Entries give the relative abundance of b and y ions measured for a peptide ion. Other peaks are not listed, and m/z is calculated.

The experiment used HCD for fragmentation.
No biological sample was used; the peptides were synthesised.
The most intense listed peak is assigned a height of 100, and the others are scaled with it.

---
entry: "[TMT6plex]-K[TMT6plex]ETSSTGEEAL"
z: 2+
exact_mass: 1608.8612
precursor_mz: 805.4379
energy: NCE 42
mz: [1278.694, 1149.652, 991.582, 904.550, 817.518, 739.891, 716.471, 704.372, 639.851, 587.428, 575.329, 546.819, 496.295, 203.139, 132.102]
intensity: [9, 6, 7, 6, 5, 6, 8, 52, 100, 12, 60, 27, 28, 12, 20]
label: ["b8", "b7", "b5", "b4", "b3", "b10++", "b2", "b9++", "b8++", "b1", "b7++", "b6++", "b5++", "y2", "y1"]

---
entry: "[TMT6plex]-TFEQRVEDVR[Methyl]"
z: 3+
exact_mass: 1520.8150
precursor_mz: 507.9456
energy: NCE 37
mz: [735.387, 667.351, 631.341, 617.817, 607.329, 596.309, 560.303, 532.273, 495.782, 478.286, 458.254, 446.248, 403.230, 331.218, 288.203, 189.135]
intensity: [2, 1, 7, 90, 20, 3, 8, 6, 1, 11, 16, 5, 3, 5, 100, 15]
label: ["b4", "b9++", "y5", "b8++", "b3", "y9++", "b7++", "y4", "b6++", "b2", "y7++", "b5++", "y3", "b1", "y2", "y1"]

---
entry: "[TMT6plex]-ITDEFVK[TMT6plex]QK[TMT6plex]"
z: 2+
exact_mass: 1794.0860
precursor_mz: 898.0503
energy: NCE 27
mz: [1452.846, 1419.825, 1351.799, 1291.766, 1236.772, 1107.729, 960.661, 934.508, 861.592, 835.440, 726.927, 710.416, 688.371, 676.403, 618.889, 559.329, 554.368, 504.334, 480.834, 444.302, 376.276, 343.254]
intensity: [29, 14, 15, 17, 70, 13, 18, 29, 34, 15, 24, 15, 21, 13, 99, 100, 17, 25, 8, 19, 36, 51]
label: ["y8", "b8", "y7", "b7", "y6", "y5", "y4", "b6", "y3", "b5", "y8++", "b8++", "b4", "y7++", "y6++", "b3", "y5++", "y2", "y4++", "b2", "y1", "b1"]

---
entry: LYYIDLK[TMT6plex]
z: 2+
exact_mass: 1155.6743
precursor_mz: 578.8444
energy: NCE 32
mz: [1043.597, 880.534, 717.471, 604.387, 489.360, 440.218, 376.276, 359.239, 277.155]
intensity: [1, 36, 49, 100, 52, 20, 40, 1, 76]
label: ["y6", "y5", "y4", "y3", "y2", "b3", "y1", "y4++", "b2"]

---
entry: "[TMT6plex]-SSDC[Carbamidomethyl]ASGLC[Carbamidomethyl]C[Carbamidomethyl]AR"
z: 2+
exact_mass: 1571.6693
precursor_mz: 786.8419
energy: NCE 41
mz: [1398.565, 1256.482, 1169.450, 1054.423, 1007.467, 894.392, 837.361, 823.355, 750.329, 736.323, 679.301, 566.217, 519.261, 406.187, 317.202, 246.156, 175.119]
intensity: [15, 18, 11, 65, 12, 75, 19, 15, 21, 8, 38, 9, 71, 10, 19, 8, 100]
label: ["b11", "y11", "y10", "y9", "b8", "y8", "b6", "y7", "b5", "y6", "y5", "y4", "b3", "y3", "b1", "y2", "y1"]

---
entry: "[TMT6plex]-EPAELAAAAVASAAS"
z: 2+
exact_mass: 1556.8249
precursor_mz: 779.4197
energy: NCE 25
mz: [1223.683, 1152.646, 1053.578, 982.541, 911.504, 840.466, 769.429, 656.345, 406.193, 335.156]
intensity: [33, 50, 100, 83, 50, 33, 50, 67, 17, 17]
label: ["b11", "b10", "b9", "b8", "b7", "b6", "b5", "b4", "y5", "y4"]

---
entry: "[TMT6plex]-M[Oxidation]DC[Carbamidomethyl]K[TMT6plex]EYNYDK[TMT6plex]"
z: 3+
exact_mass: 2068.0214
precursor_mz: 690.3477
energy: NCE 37
mz: [1693.760, 1060.515, 931.472, 846.919, 789.405, 768.409, 709.390, 708.339, 654.366, 569.785, 492.233, 491.303, 376.276]
intensity: [13, 12, 25, 30, 52, 23, 13, 7, 25, 5, 5, 21, 100]
label: ["b9", "y6", "y5", "y9++", "y8++", "y4", "y7++", "b7++", "y3", "b5++", "b2", "y2", "y1"]

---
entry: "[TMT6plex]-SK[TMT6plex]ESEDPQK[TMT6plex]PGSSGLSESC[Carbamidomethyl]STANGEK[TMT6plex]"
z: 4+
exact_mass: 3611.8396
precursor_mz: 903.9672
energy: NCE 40
mz: [1359.716, 1216.150, 1182.562, 1151.628, 1134.604, 1108.112, 1095.530, 1051.570, 935.500, 858.990, 848.468, 840.113, 811.102, 803.503, 768.088, 747.420, 739.077, 701.383, 682.375, 680.361, 676.383, 674.460, 653.365, 572.996, 567.806, 562.340, 510.292, 505.318, 445.771, 402.255, 376.276, 317.202]
intensity: [4, 7, 5, 6, 48, 4, 4, 7, 15, 20, 12, 5, 6, 3, 5, 27, 5, 6, 3, 3, 34, 2, 3, 5, 100, 33, 5, 10, 2, 6, 36, 14]
label: ["b8", "b17++", "y9", "b16++", "b6", "b15++", "y8", "b14++", "y7", "b9++", "y6", "b18+++", "b17+++", "b3", "b16+++", "y5", "b15+++", "b14+++", "b13+++", "b8++", "y4", "b2", "b12+++", "b9+++", "b6++", "y3", "b5++", "y2", "b4++", "b3++", "y1", "b1"]

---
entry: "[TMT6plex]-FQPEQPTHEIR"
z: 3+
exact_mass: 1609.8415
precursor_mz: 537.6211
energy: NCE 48
mz: [859.451, 752.405, 731.393, 655.352, 602.350, 554.305, 505.297, 417.246, 377.239, 328.180, 288.203, 277.656, 175.119]
intensity: [1, 12, 8, 7, 2, 11, 100, 11, 74, 1, 35, 9, 25]
label: ["b5", "y6", "b4", "y5", "b3", "y4", "b2", "y3", "b1", "y5++", "y2", "y4++", "y1"]

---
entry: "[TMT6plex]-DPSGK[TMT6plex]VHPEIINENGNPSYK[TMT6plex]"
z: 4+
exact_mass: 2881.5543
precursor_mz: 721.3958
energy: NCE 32
mz: [1179.689, 1080.576, 1042.630, 1023.555, 995.044, 943.561, 938.022, 894.488, 873.501, 837.467, 816.480, 766.427, 759.938, 723.424, 720.720, 703.396, 682.706, 663.698, 638.874, 626.371, 625.684, 590.348, 582.670, 544.656, 539.339, 521.818, 506.961, 472.284, 469.266, 426.252, 419.237, 393.901, 376.276, 362.216, 345.197]
intensity: [5, 5, 2, 5, 3, 3, 5, 5, 8, 3, 12, 1, 27, 100, 4, 44, 9, 5, 2, 58, 14, 100, 16, 12, 50, 24, 35, 7, 69, 2, 2, 10, 50, 46, 47]
label: ["b7", "b16++", "b6", "b15++", "b14++", "b5", "b13++", "y6", "b12++", "y5", "b11++", "y16+++", "b10++", "y4", "b16+++", "b9++", "b15+++", "b14+++", "b8++", "y3", "b13+++", "b7++", "b12+++", "b11+++", "y2", "b6++", "b10+++", "b5++", "b9+++", "b8+++", "y5++", "b7+++", "y1", "y4++", "b1"]

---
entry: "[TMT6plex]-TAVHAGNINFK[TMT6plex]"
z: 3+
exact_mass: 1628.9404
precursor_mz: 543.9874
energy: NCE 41
mz: [993.568, 992.573, 921.536, 880.484, 864.514, 766.441, 750.471, 709.419, 638.382, 637.387, 523.344, 501.323, 497.288, 440.746, 402.255, 383.724, 376.276, 355.213, 331.218, 319.695, 319.197]
intensity: [1, 2, 4, 2, 2, 2, 5, 2, 17, 24, 19, 100, 2, 16, 38, 18, 26, 13, 7, 53, 2]
label: ["b8", "y7", "y6", "b7", "y5", "b6", "y4", "b5", "b4", "y3", "y2", "b3", "b8++", "b7++", "b2", "b6++", "y1", "b5++", "b1", "b4++", "y3++"]

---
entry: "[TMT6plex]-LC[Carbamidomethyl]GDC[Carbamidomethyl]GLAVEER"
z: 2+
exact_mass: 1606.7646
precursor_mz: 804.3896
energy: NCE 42
mz: [1304.618, 1265.525, 1175.575, 1105.494, 1076.507, 1048.473, 1005.469, 933.446, 892.385, 835.364, 773.415, 716.394, 675.333, 603.310, 560.306, 532.273, 503.285, 433.204, 343.254, 304.162, 175.119]
intensity: [1, 7, 3, 6, 16, 6, 21, 44, 47, 9, 9, 4, 37, 10, 9, 7, 18, 9, 38, 54, 100]
label: ["b10", "y11", "b9", "y10", "b8", "y9", "b7", "y8", "b6", "b5", "y7", "y6", "b4", "y5", "b3", "y4", "b2", "y3", "b1", "y2", "y1"]

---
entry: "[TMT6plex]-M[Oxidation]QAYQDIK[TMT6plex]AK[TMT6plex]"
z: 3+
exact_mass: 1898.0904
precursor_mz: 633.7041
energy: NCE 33
mz: [982.450, 804.571, 761.953, 726.900, 697.924, 662.405, 580.874, 576.301, 516.845, 505.264, 459.331, 447.313, 402.789, 377.206, 376.276]
intensity: [5, 1, 7, 2, 6, 4, 3, 3, 4, 2, 100, 7, 5, 4, 7]
label: ["b6", "y3", "y9++", "b8++", "y8++", "y7++", "y6++", "b3", "y5++", "b2", "y4++", "y2", "y3++", "b1", "y1"]